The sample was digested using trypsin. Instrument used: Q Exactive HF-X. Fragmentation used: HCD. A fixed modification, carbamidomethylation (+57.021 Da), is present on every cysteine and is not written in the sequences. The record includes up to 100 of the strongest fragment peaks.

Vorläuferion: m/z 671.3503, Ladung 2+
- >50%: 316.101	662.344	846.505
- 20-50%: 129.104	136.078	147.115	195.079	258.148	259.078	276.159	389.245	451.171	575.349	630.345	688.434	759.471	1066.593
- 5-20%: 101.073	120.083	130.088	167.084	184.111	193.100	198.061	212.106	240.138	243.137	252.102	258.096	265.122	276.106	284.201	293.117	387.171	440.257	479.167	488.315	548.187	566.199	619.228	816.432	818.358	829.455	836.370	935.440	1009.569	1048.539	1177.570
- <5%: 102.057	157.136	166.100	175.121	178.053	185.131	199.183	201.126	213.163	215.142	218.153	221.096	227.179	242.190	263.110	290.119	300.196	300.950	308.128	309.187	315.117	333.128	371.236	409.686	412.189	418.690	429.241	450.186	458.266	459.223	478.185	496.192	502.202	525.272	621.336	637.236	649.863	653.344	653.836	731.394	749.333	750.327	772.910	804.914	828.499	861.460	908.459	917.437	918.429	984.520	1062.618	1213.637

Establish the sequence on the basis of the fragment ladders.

With m/z 671.3503 and charge 2+, the precursor has a neutral mass of 1340.686 Da.

For the y series, read from the C-terminus and start from water plus a proton (19.018):
y1 147.115: +128.097 = K
y2 276.159: +129.044 = E
y3 389.245: +113.086 = L/I
y4 488.315: +99.070 = V
y5 575.349: +87.034 = S
y6 688.434: +113.085 = L/I
y7 759.471: +71.037 = A
y8 846.505: +87.034 = S
y9 1009.569: +163.064 = Y
y10 1066.593: +57.024 = G
y11 1213.637: +147.044 = M(+15.99)
Spacing between the final y ion and MH+: 128.06 = Q

b series, read from the N-terminus, starting from a proton (1.007):
b2 276.106: +275.099 = a gap that fits M(+15.99) + Q (order open)
b3 333.128: +57.022 = G
b4 496.192: +163.064 = Y

The matched peptide is QM[Oxidation]GYSALSVLEK, calculated mass 1340.665 Da. The ladders do not distinguish L from I.

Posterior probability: 0.99
Annotated peaks: 101.073 is a1+, 102.057 is imm(E), 129.104 is y1-H2O+, 130.088 is y1-NH3+, 136.078 is imm(Y), 147.115 is y1+, 157.136 is AL-CO internal, 185.131 is AL internal, 193.100 is GY-CO internal, 201.126 is LS internal, 212.106 is b2-CH4SO+, 213.163 is VL internal, 215.142 is LE-CO internal, 221.096 is GY internal, 243.137 is LE internal, 258.096 is b2-H2O+, 258.148 is y2-H2O+, 259.078 is b2-NH3+, 276.106 is b2+, 276.159 is y2+, 290.119 is GYS-H2O internal, 300.196 is LSV internal, 308.128 is GYS internal, 315.117 is b3-H2O+, 316.101 is b3-NH3+, 333.128 is b3+, 371.236 is y3-H2O+, 389.245 is y3+, 429.241 is SVLE internal, 478.185 is b4-H2O+, 479.167 is b4-NH3+, 488.315 is y4+, 496.192 is b4+, 566.199 is b5-NH3+, 575.349 is y5+, 637.236 is b6-NH3+, 662.344 is precursor-H2O++, 688.434 is y6+, 749.333 is b7-H2O+, 750.327 is b7-NH3+, 759.471 is y7+, 828.499 is y8-H2O+, 836.370 is b8-H2O+, 846.505 is y8+, 935.440 is b9-H2O+, 1009.569 is y9+, 1066.593 is y10+, 1177.570 is b11-H2O+, 1213.637 is y11+